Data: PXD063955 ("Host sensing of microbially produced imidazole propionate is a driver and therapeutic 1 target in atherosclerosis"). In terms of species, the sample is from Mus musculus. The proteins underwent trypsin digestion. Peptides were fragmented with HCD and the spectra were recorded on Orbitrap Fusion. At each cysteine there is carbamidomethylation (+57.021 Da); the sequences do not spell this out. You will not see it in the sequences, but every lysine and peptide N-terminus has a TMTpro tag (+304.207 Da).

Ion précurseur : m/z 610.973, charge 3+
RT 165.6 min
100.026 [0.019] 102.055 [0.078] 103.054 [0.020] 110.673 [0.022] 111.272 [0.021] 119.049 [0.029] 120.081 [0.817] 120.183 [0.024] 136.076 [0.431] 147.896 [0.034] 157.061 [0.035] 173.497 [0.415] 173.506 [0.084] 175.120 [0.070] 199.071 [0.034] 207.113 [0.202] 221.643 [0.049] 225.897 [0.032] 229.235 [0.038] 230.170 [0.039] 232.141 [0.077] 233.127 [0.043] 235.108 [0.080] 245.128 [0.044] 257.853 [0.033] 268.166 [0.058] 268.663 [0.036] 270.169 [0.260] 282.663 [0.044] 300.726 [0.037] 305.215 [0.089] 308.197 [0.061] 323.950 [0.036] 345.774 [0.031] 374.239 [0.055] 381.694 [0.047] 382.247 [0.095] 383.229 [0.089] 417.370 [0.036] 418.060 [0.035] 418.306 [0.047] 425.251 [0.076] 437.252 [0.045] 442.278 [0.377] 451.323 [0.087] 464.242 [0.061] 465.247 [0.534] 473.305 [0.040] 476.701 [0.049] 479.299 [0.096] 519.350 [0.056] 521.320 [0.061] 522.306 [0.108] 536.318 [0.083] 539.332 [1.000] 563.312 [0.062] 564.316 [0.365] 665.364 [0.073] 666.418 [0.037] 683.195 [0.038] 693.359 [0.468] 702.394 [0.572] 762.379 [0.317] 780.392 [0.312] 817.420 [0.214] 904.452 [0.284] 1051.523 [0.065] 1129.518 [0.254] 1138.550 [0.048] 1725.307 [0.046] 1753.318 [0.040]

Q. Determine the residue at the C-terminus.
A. Arginine, written R.

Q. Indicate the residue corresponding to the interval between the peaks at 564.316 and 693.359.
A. The match is glutamate (E): gap 129.043, residue mass 129.043.

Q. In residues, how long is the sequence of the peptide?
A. 13 amino acid residues.

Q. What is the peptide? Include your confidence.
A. CVESFSDYPPLGR (confident)

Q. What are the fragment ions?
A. 102.06 is immonium E | 120.08 is immonium F | 136.08 is immonium Y | 175.12 is y1 | 207.11 is internal SF-CO | 221.64 is y4^2 | 232.14 is y2 | 235.11 is internal SF | 268.17 is internal PLG | 270.17 is y5^2 | 305.22 is tag ion | 308.20 is internal PPL | 425.25 is y4-NH3 | 437.25 is a1 | 442.28 is y4 | 465.25 is b1 | 522.31 is y5-NH3 | 536.32 is a2 | 539.33 is y5 | 564.32 is b2 | 665.36 is a3 | 693.36 is b3 | 702.39 is y6 | 762.38 is b4-H2O | 780.39 is b4 | 817.42 is y7 | 904.45 is y8 | 1051.52 is y9 | 1129.52 is b7 | 1138.55 is y10

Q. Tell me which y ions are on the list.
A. y1, y2, y4, y5, y6, y7, y8, y9 and y10.

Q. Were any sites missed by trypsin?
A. Count: 0.

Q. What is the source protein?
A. Elongation factor 1-alpha 1 (Eef1a1, P10126), residues 411 to 423.